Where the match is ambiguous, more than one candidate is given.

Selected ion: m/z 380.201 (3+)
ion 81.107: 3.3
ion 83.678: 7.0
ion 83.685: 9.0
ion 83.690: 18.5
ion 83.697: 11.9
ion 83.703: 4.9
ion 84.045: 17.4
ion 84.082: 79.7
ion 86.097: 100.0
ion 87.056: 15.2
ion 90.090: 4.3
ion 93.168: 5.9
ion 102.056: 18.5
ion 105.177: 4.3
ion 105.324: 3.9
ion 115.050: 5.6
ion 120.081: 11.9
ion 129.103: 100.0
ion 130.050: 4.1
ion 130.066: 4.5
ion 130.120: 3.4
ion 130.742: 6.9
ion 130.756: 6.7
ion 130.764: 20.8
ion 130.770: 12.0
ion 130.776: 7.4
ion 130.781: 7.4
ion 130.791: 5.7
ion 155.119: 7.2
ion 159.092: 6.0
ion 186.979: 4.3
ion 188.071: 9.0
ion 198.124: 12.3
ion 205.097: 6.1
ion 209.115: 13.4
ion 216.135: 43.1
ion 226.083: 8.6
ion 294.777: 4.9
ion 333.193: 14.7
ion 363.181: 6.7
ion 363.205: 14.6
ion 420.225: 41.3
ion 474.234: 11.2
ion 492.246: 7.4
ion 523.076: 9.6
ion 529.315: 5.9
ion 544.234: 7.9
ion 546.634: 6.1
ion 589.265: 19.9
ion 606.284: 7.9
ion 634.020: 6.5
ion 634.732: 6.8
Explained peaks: 205.097: y1, 333.193: y2, 420.225: y3, 216.135: b2, 363.205: b3, 492.246: b4, 606.284: b5, 198.124: b2-18, 474.234: b4-18, 589.265: b5-17, 84.045: imm. E-18, 84.082: imm. K-17, 86.097: imm. L/I, 87.056: imm. N, 102.056: imm. E, 120.081: imm. F, 159.092: imm. W
Peptide candidates:
- KSFENISKW | firm
Chemical formula: C53H79N13O15
Calculated mass: 1137.5819 Da
Backbone bonds with an ion: 7 of 8
Protein: Ras-related protein Rab-10 (RAB10, P61026)
Precursor neutral mass: 1137.581 Da
Residues whose order the peaks leave open: K1-S2

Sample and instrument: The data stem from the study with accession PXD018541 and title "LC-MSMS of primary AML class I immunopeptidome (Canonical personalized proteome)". The sample was obtained from Homo sapiens. Digestion protocol: none (no protease). MS/MS acquired on Q Exactive HF.